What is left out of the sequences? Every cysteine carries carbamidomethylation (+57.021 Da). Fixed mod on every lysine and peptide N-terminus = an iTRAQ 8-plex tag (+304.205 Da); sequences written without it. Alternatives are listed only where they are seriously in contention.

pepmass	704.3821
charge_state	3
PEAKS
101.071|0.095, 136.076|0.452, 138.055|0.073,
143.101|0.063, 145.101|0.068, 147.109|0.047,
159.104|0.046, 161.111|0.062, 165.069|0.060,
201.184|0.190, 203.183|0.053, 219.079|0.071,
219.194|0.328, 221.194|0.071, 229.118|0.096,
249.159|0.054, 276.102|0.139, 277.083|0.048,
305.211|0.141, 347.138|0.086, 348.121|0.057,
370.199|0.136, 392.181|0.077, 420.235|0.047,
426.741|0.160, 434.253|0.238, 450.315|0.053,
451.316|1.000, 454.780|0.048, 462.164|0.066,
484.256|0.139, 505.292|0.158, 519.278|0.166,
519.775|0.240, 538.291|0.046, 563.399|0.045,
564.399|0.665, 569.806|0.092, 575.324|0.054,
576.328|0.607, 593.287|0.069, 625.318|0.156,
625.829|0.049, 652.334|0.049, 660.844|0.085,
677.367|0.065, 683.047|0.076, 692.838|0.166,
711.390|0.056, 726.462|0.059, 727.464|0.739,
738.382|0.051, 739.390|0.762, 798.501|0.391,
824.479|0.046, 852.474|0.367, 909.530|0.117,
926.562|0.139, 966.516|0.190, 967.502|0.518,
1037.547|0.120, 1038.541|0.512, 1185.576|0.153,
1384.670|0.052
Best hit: EAAYLN(+0.98)AM(+15.99)QAYLK, almost certain, 99%
Mods: deamidation on N6 and oxidation on M8
Formula: C81[13C]14H151N21[15N]2O28S
Calculated monoisotopic mass: 2110.1230 Da
Cleavages seen: 12 of 12
Organism: Phaeodactylum tricornutum
Observed mass: 2110.124 Da
Fragment assignments: immonium Q (101.07), immonium Y (136.08), internal AM(+15.99) (219.08), internal LN(+0.98) (229.12), internal M(+15.99)Q (276.10), whole tag (305.21), internal AM(+15.99)Q (347.14), internal YLN(+0.98) (392.18), b1+ (434.25), y1+ (451.32), internal N(+0.98)AM(+15.99)Q (462.16), b2+ (505.29), y2+ (564.40), b3+ (576.33), parent-CH4SO+++ (683.05), y3+ (727.46), b4+ (739.39), y4+ (798.50), a5+ (824.48), b5+ (852.47), y5-NH3+ (909.53), y5+ (926.56), b6+ (967.50), b7+ (1038.54), b8+ (1185.58), b10+ (1384.67)

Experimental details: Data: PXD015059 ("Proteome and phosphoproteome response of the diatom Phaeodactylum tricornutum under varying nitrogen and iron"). The sample derives from Phaeodactylum tricornutum. Sample conditions: material: cells. Enzymatic digestion was performed using trypsin. The mass spectrometer used for acquisition was LTQ Orbitrap Velos.